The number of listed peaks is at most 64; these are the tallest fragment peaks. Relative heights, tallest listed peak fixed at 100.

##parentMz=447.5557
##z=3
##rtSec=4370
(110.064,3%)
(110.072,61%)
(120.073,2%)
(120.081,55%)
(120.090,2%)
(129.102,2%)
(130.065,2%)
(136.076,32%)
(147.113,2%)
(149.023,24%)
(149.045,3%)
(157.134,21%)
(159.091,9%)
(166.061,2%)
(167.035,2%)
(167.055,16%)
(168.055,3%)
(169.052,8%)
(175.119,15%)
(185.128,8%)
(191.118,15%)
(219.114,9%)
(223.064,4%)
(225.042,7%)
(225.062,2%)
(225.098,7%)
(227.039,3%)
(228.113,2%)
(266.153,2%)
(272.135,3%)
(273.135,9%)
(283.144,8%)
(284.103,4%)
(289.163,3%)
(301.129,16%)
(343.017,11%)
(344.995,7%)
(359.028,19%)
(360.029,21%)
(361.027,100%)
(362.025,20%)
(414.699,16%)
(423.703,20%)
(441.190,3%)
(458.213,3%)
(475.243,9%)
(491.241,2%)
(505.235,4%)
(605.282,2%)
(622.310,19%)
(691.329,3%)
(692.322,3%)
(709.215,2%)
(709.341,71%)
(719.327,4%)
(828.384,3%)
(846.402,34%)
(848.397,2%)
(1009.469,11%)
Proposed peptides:
- LAFYHSFWNR | near certain
Molecular formula: C66H85N17O14
Calculated monoisotopic mass: 1339.6462 Da
Mass error: -0.7 ppm
Bonds covered: 8 of 9
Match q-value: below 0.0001
Order not fixed by the main ion series: L1-A2
Peak annotations: 110.072: imm. H | 120.081: imm. F | 136.076: imm. Y | 157.134: a2 | 159.091: imm. W | 175.119: y1 | 185.128: b2 | 191.118: int. AF-CO | 219.114: int. AF | 225.098: int. HS | 272.135: y2-NH3 | 273.135: int. YH-CO | 289.163: y2 | 301.129: int. YH | 414.699: y6-H2O^2 | 423.703: y6^2 | 458.213: y3-NH3 | 475.243: y3 | 505.235: y7^2 | 605.282: y4-NH3 | 622.310: y4 | 691.329: y5-H2O | 692.322: y5-NH3 | 709.341: y5 | 828.384: y6-H2O | 846.402: y6 | 1009.469: y7

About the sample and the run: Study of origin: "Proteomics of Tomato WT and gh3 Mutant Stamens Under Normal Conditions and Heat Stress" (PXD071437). Source species: Solanum lycopersicum. Sample conditions: strain: Micro-Tom; material: stamens from 10 mm floral buds. Proteins were digested with trypsin. Acquisition instrument: Q Exactive.